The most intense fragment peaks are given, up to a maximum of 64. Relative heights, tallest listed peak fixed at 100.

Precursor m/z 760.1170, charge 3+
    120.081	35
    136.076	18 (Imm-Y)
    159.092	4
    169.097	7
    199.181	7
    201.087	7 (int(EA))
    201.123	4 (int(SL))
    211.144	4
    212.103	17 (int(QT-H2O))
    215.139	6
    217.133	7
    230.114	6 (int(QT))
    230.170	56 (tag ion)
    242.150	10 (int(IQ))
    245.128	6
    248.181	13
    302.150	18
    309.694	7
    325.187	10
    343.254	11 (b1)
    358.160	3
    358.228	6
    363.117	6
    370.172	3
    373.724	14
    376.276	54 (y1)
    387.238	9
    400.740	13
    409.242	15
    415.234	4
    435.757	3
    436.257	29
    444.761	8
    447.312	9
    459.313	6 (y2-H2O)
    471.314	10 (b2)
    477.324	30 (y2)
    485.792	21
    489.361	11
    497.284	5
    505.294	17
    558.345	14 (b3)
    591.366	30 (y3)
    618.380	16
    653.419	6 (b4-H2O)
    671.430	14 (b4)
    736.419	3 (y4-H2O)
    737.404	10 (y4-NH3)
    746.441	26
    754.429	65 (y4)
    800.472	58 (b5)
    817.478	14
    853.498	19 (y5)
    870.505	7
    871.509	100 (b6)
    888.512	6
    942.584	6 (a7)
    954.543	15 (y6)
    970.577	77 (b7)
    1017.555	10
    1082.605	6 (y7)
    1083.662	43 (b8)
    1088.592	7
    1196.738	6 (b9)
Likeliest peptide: (+229.16)-LQSLEAVLIQTVYNTK(+229.16) (almost certain, 99%)
Mods: a TMT 6/10/11-plex tag on the N-terminus and a TMT 6/10/11-plex tag on K16 | Formula: C98[13C]8H178N22[15N]2O30 | Calculated mass: 2277.3350 Da | Precursor error: -2.5 ppm | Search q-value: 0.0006 | Taxon: Homo sapiens | Termini: one end was not made by the enzyme | Stretches of unproven order: none

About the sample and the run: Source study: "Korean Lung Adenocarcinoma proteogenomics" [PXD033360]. Source organism: Homo sapiens. The sample: material: lung tissue; clinical group: never-smoker lung adenocarcinoma without EGFR or ALK alteration; extract: tryptic peptides, high-pH reversed-phase fraction, global proteome; fraction: 2. The digest was prepared with trypsin. Data were collected with HCD fragmentation on Q Exactive.